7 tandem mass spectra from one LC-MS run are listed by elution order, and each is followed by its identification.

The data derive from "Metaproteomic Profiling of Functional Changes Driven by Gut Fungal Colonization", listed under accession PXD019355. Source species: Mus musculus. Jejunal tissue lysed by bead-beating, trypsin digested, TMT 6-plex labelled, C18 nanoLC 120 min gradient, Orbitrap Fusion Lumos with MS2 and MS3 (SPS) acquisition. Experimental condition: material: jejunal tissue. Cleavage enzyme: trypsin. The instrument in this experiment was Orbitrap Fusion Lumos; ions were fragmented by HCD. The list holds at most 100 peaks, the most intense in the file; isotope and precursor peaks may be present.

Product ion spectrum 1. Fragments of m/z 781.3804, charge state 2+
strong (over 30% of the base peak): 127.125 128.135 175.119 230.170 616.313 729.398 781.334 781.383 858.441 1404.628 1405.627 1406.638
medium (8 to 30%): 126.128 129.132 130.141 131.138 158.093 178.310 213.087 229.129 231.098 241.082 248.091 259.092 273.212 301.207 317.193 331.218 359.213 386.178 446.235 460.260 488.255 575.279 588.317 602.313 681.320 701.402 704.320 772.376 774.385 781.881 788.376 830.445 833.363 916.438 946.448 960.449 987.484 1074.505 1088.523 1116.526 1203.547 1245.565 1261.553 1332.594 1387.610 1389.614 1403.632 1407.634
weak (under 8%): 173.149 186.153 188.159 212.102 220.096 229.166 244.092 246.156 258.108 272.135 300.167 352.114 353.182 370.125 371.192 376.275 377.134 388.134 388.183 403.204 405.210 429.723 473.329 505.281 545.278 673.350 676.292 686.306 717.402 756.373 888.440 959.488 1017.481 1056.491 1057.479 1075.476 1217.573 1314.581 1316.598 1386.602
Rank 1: [TMT6plex]-AWDADQTAANNR
ID confidence: 0.99
Peaks accounted for: 126.13 tag reporter, 127.13 tag reporter, 128.14 tag reporter, 129.13 tag reporter, 130.14 tag reporter, 131.14 tag reporter, 158.09 y1-17, 175.12 y1, 230.17 intact tag, 272.14 y2-17, 273.21 a1, 301.21 b1, 386.18 y3-17, 403.20 y3, 545.28 y5, 602.31 b3, 673.35 b4, 756.37 y7-18, 772.38 parent-18^2, 774.39 y7, 781.38 parent^2, 781.88 parent^2 isotope, 788.38 b5, 888.44 a6, 916.44 b6, 960.45 y9, 1017.48 b7, 1075.48 y10, 1088.52 b8, 1261.55 y11

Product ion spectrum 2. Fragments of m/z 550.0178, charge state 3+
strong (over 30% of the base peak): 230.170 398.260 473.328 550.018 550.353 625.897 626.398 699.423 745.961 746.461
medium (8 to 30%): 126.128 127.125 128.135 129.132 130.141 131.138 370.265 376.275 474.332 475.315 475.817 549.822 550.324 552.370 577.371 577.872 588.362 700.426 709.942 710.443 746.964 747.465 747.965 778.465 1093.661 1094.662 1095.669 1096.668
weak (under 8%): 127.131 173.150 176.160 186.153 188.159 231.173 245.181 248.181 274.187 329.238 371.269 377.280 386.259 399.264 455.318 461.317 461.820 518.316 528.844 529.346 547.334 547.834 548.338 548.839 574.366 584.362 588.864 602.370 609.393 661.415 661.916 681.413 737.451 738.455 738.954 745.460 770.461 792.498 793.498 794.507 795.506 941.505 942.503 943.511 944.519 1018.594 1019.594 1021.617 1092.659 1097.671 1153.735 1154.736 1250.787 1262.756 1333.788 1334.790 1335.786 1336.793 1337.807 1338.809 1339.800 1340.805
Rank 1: [TMT6plex]-PAPPK[TMT6plex]PEPK[TMT6plex]
ID confidence: 0.90
Peaks accounted for: 126.13 tag reporter, 127.13 tag reporter, 127.13 tag reporter, 128.14 tag reporter, 129.13 tag reporter, 130.14 tag reporter, 131.14 tag reporter, 230.17 intact tag, 231.17 intact tag isotope, 370.27 a2, 371.27 a2 isotope, 376.28 y1, 377.28 y1 isotope, 398.26 b2, 399.26 b2 isotope, 455.32 y2-18, 473.33 y2, 474.33 y2 isotope, 475.32 b5^2, 475.82 b5^2 isotope, 528.84 y5^2, 529.35 y5^2 isotope, 550.02 parent^3, 550.35 parent^3 isotope, 552.37 internal-PPK[TMT6plex], 577.37 y6^2, 577.87 y6^2 isotope, 584.36 y3-18, 588.36 b7^2, 588.86 b7^2 isotope, 602.37 y3, 625.90 y7^2, 626.40 y7^2 isotope, 661.42 y8^2, 661.92 y8^2 isotope, 681.41 y4-18, 699.42 y4, 700.43 y4 isotope, 778.47 internal-PPK[TMT6plex]PE, 1153.74 y6, 1154.74 y6 isotope, 1250.79 y7

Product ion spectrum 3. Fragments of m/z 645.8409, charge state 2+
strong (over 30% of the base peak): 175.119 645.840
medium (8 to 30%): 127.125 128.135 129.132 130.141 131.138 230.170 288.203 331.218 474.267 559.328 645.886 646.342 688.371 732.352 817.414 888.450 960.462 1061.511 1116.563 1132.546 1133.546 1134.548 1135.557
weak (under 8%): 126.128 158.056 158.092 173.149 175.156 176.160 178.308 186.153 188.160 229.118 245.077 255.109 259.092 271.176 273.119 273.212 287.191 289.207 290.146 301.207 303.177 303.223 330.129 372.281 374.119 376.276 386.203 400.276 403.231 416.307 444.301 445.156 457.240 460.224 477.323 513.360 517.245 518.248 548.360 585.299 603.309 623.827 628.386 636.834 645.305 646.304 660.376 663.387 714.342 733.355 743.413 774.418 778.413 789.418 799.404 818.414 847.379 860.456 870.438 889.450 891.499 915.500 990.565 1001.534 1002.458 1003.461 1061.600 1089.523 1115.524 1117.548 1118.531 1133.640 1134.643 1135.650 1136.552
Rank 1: [TMT6plex]-TLDEEALDR
ID confidence: 0.99
Peaks accounted for: 126.13 tag reporter, 127.13 tag reporter, 128.14 tag reporter, 129.13 tag reporter, 130.14 tag reporter, 131.14 tag reporter, 158.09 y1-17, 175.12 y1, 229.12 internal-LD, 230.17 intact tag, 245.08 internal-DE, 259.09 internal-EE, 273.12 y2-17, 290.15 y2, 303.22 a1, 330.13 internal-EEA, 331.22 b1, 374.12 internal-DEE, 386.20 y3-17, 403.23 y3, 416.31 a2, 444.30 b2, 445.16 internal-DEEA, 457.24 y4-17, 474.27 y4, 559.33 b3, 585.30 y5-18, 603.31 y5, 636.83 parent-18^2, 645.84 parent^2, 646.34 parent^2 isotope, 660.38 a4, 688.37 b4, 714.34 y6-18, 732.35 y6, 733.36 y6 isotope, 789.42 a5, 799.40 b5-18, 817.41 b5, 818.41 b5 isotope, 847.38 y7, 860.46 a6, 870.44 b6-18, 888.45 b6, 889.45 b6 isotope, 960.46 y8, 1001.53 b7, 1116.56 b8

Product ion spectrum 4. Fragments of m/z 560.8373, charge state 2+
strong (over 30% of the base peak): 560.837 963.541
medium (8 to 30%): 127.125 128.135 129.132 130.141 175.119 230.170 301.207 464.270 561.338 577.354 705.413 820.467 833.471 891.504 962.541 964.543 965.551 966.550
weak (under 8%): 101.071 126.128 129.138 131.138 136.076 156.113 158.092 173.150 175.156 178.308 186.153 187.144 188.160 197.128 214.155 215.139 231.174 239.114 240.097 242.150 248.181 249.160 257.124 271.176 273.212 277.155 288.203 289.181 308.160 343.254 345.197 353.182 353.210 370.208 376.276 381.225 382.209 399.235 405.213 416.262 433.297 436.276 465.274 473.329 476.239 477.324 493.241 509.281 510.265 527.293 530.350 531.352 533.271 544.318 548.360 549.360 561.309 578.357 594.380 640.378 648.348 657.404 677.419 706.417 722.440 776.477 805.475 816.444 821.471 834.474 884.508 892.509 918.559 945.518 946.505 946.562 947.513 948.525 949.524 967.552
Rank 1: [TMT6plex]-AYLQQLR
ID confidence: 0.99
Peaks accounted for: 101.07 Q immonium, 126.13 tag reporter, 127.13 tag reporter, 128.14 tag reporter, 129.13 tag reporter, 129.14 tag reporter, 130.14 tag reporter, 131.14 tag reporter, 136.08 Y immonium, 158.09 y1-17, 175.12 y1, 214.16 internal-LQ-28, 230.17 intact tag, 231.17 intact tag isotope, 242.15 internal-LQ, 249.16 internal-YL-28, 257.12 internal-QQ, 271.18 y2-17, 273.21 a1, 277.16 internal-YL, 288.20 y2, 301.21 b1, 370.21 internal-LQQ, 399.24 y3-17, 405.21 internal-YLQ, 416.26 y3, 436.28 a2, 464.27 b2, 465.27 b2 isotope, 527.29 y4-17, 533.27 internal-YLQQ, 544.32 y4, 549.36 a3, 560.84 parent^2, 561.34 parent^2 isotope, 577.35 b3, 578.36 b3 isotope, 640.38 y5-17, 657.40 y5, 677.42 a4, 705.41 b4, 706.42 b4 isotope, 805.48 a5, 816.44 b5-17, 820.47 y6, 821.47 y6 isotope, 833.47 b5, 834.47 b5 isotope, 918.56 a6, 946.56 b6

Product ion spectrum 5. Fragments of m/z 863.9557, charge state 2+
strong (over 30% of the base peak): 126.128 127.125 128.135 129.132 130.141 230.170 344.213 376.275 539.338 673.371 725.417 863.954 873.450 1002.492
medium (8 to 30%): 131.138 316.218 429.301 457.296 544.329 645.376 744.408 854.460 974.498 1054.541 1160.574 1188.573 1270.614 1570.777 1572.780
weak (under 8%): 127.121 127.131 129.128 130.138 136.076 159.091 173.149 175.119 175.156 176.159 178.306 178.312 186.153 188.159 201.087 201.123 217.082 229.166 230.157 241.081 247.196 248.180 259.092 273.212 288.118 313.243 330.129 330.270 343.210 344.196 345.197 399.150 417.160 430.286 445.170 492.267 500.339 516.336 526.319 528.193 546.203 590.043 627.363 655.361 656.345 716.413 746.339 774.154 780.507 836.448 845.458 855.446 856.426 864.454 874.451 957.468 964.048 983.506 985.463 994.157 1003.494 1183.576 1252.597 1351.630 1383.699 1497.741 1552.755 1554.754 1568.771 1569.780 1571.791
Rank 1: [TMT6plex]-NISEAEEWYK[TMT6plex]
ID confidence: 0.99
Peaks accounted for: 126.13 tag reporter, 127.12 tag reporter, 127.13 tag reporter, 127.13 tag reporter, 128.14 tag reporter, 129.13 tag reporter, 129.13 tag reporter, 130.14 tag reporter, 130.14 tag reporter, 131.14 tag reporter, 136.08 Y immonium, 159.09 W immonium, 201.09 internal-EA, 201.12 internal-IS, 217.08 internal-SE, 230.17 intact tag, 241.08 internal-EE-18, 259.09 internal-EE, 288.12 internal-SEA, 316.22 a1, 330.13 internal-EAE, 344.21 b1, 376.28 y1, 417.16 internal-SEAE, 429.30 a2, 445.17 internal-EEW, 457.30 b2, 516.34 a3, 526.32 b3-18, 539.34 y2, 544.33 b3, 645.38 a4, 655.36 b4-18, 656.35 b4-17, 673.37 b4, 716.41 a5, 725.42 y3, 744.41 b5, 836.45 y4-18, 845.46 a6, 854.46 y4, 855.45 parent-17^2, 856.43 b6-17, 863.95 parent^2, 864.45 parent^2 isotope, 873.45 b6, 874.45 b6 isotope, 974.50 a7, 983.51 y5, 985.46 b7-17, 1002.49 b7, 1003.49 b7 isotope, 1054.54 y6, 1160.57 a8, 1183.58 y7, 1188.57 b8, 1252.60 y8-18, 1270.61 y8, 1351.63 b9, 1383.70 y9

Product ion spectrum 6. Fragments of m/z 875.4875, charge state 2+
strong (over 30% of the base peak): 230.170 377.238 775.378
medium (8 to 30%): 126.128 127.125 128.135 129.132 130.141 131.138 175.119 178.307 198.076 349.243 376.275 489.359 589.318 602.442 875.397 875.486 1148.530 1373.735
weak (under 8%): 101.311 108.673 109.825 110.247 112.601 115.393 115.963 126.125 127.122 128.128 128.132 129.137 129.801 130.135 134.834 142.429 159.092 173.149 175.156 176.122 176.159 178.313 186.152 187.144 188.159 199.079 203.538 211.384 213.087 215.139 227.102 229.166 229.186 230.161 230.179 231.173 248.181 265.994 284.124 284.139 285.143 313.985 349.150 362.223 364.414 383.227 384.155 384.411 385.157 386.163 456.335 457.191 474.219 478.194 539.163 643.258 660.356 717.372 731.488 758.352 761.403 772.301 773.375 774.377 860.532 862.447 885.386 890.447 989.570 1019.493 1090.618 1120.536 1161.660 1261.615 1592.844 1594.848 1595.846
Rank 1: [TMT6plex]-FPDATEEELLK[TMT6plex]
ID confidence: 0.99
Peaks accounted for: 126.13 tag reporter, 126.13 tag reporter, 127.12 tag reporter, 127.13 tag reporter, 128.13 tag reporter, 128.13 tag reporter, 128.14 tag reporter, 129.13 tag reporter, 129.14 tag reporter, 130.14 tag reporter, 130.14 tag reporter, 131.14 tag reporter, 230.17 intact tag, 231.17 intact tag isotope, 284.12 internal-PDA, 349.24 a1, 376.28 y1, 377.24 b1, 489.36 y2, 589.32 b3, 602.44 y3, 643.26 internal-PDATEE, 660.36 b4, 731.49 y4, 761.40 b5, 860.53 y5, 862.45 a6, 875.49 parent^2, 890.45 b6, 989.57 y6, 1019.49 b7, 1090.62 y7, 1120.54 a8, 1148.53 b8, 1161.66 y8, 1261.62 b9, 1373.74 y10

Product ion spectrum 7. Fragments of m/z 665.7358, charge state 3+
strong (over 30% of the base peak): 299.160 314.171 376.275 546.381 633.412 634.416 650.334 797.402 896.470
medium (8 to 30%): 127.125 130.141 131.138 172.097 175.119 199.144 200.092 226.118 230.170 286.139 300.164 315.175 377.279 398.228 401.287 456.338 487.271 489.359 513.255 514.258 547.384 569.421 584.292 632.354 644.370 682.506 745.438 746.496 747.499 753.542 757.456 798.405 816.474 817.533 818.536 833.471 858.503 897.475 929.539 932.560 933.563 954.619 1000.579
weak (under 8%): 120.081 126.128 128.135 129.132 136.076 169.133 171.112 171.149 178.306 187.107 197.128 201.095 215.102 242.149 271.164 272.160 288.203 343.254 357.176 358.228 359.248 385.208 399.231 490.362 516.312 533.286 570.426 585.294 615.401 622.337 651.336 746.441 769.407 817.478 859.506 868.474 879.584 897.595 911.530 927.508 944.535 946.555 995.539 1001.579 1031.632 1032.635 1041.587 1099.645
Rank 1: [TMT6plex]-LIILASGGPQALVNIMR
ID confidence: 0.90
Peaks accounted for: 126.13 tag reporter, 127.13 tag reporter, 128.14 tag reporter, 129.13 tag reporter, 130.14 tag reporter, 131.14 tag reporter, 175.12 y1, 230.17 intact tag, 343.25 b1, 456.34 b2, 533.29 y4, 569.42 b3, 570.43 b3 isotope, 632.35 y5, 682.51 b4, 745.44 y6, 746.44 y6 isotope, 753.54 b5, 816.47 y7, 817.48 y7 isotope, 879.58 b7-18, 897.60 b7, 927.51 y8-17, 944.54 y8, 954.62 b8, 1041.59 y9